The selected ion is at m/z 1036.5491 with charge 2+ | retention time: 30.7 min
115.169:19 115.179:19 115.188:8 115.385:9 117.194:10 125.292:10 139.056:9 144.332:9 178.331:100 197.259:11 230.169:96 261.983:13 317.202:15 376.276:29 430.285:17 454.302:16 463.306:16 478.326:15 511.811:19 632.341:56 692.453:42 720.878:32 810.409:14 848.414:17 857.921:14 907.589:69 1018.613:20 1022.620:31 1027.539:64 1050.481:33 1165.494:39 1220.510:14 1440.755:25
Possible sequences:
1. (+229.16)-SLSDSESDDSK(+229.16)SK(+229.16), very high
Elemental formula: C77[13C]12H149N18[15N]3O34
Calculated mass: 2071.0889 Da
Mass error: -2.6 ppm
Share of listed intensity explained: 59%
Cleavages seen: 8 of 12
Protein's organism: Homo sapiens
Order taken from the database: S3-D4, S5-E6, S7-D8, S10-K11
Fragment annotation: tag ion 230.169 | b1 317.202 | y1 376.276 | b2 430.285 | y2 463.306 | b4 632.341 | y9++ 720.878 | b6 848.414 | y4 907.589 | y5 1022.620 | prec-H2O++ 1027.539 | b8 1050.481 | b9 1165.494 | y9 1440.755

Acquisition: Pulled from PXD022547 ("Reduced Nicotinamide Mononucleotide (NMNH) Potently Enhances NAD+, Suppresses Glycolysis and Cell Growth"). The sample analysed here came from Homo sapiens. Digestion: trypsin. Acquisition details: instrument Orbitrap Fusion Lumos, fragmentation HCD.